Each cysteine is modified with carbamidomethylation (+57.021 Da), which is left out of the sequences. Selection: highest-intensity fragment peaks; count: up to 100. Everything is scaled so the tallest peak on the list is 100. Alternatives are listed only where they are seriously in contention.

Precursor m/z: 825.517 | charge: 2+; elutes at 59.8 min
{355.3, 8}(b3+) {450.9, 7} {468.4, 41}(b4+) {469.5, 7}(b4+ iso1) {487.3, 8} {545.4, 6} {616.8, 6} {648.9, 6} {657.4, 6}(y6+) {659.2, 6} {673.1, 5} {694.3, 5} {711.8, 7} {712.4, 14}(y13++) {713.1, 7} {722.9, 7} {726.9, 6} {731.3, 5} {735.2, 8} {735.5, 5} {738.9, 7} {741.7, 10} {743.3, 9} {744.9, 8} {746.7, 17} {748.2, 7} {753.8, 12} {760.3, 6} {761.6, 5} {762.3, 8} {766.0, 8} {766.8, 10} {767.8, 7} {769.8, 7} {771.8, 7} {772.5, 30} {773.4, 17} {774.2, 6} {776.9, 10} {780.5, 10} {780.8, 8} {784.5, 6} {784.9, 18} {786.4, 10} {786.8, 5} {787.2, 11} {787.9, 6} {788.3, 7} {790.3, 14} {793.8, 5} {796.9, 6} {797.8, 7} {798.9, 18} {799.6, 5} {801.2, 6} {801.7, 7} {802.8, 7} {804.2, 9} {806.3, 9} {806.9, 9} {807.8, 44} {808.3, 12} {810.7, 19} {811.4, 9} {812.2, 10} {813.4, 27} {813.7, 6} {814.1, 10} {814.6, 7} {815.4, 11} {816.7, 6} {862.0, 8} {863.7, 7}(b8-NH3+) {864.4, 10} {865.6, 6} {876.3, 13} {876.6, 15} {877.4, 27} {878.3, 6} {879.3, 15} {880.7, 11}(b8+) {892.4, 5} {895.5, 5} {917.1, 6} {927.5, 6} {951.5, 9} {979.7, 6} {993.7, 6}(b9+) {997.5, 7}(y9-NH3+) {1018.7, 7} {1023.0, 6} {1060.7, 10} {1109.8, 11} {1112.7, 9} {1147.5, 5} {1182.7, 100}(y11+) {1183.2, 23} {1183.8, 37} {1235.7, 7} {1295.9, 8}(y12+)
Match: LLKIPADELVQVIAK [fairly high]
Matched intensity: 19% | Backbone bonds with an ion: 5 of 14 | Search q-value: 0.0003 | Observed mass: 1649.019 Da

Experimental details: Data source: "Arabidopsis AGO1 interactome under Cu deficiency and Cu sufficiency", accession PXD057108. The analysed material came from Arabidopsis thaliana. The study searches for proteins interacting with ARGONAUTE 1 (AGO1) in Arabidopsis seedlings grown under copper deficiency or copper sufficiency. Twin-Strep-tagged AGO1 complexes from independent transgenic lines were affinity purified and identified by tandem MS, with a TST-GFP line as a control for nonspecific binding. Sample conditions: strain: Col-0; material: seedlings; time: 12 days growth; extract: Strep-Tactin affinity purification of TST-AGO1 complexes. Cleavage enzyme: trypsin. The measurements used Orbitrap Fusion as the mass spectrometer and CID for fragmentation. Low-resolution MS/MS; allow 0.5 m/z on fragment masses.